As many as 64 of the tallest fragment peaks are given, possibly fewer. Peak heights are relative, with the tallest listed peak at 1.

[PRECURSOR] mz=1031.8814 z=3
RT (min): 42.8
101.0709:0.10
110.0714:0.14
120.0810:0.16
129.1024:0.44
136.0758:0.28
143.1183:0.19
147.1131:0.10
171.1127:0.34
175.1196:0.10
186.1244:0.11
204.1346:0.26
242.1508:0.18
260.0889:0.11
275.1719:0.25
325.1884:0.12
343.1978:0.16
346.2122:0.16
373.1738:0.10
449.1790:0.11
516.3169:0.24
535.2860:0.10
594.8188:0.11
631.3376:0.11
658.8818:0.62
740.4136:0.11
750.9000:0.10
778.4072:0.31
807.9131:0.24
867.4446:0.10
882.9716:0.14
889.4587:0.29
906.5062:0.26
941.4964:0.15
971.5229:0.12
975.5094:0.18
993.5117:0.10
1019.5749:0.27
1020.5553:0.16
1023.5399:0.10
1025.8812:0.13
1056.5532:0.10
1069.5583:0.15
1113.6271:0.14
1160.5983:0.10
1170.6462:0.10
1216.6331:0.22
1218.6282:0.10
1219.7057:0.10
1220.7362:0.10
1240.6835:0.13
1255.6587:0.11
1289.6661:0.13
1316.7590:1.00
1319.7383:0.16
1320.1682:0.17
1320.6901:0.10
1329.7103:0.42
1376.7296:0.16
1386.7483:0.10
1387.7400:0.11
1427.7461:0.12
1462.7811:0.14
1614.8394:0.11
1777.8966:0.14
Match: VAATLEEARQFIGNNYPTVLKFDGLAAGK, probability 99%
Mods: none; Elemental formula: C140H221N37O42; Calculated monoisotopic mass: 3092.6295 Da; Error: -2.3 ppm; Backbone bonds with an ion: 21 of 28; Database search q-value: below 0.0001; Neutral mass: 3092.622 Da
What each peak is:
y13 1316.7590
y13++ 658.8818
y1-H2O 129.1024
b12 1329.7103
b2 171.1127
y8 778.4072
b16++ 889.4587
Y immonium 136.0758
y10 1019.5749
y9 906.5062
y2 204.1346
y3 275.1719
y6 516.3169
b15++ 807.9131
b11 1216.6331
a2 143.1183
b3 242.1508
F immonium 120.0810
y4 346.2122
b4 343.1978
b9 941.4964
b10 1069.5583
b16 1777.8966
y14-NH3 1462.7811
y17++ 882.9716
prec-H2O+++ 1025.8812
b23++ 1289.6661
b4-H2O 325.1884
b15 1614.8394
y2-H2O 186.1244
y7 631.3376
y14++ 740.4136
b13 isotope 1387.7400
GNNY internal 449.1790
y12 1219.7057
b14++ 750.9000
y1 147.1131
b13 1386.7483
b10++ 535.2860
Q immonium 101.0709

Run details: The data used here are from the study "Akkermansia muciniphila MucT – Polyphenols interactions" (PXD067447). This one is from Akkermansia muciniphila ATCC BAA-835. Sample details: strain: MucT (ATCC BAA-835); material: cells; medium: basal medium; treatment: vehicle control; time: 12 h. enzyme=trypsin. Fragmentation by HCD; spectra measured on Orbitrap Exploris 480.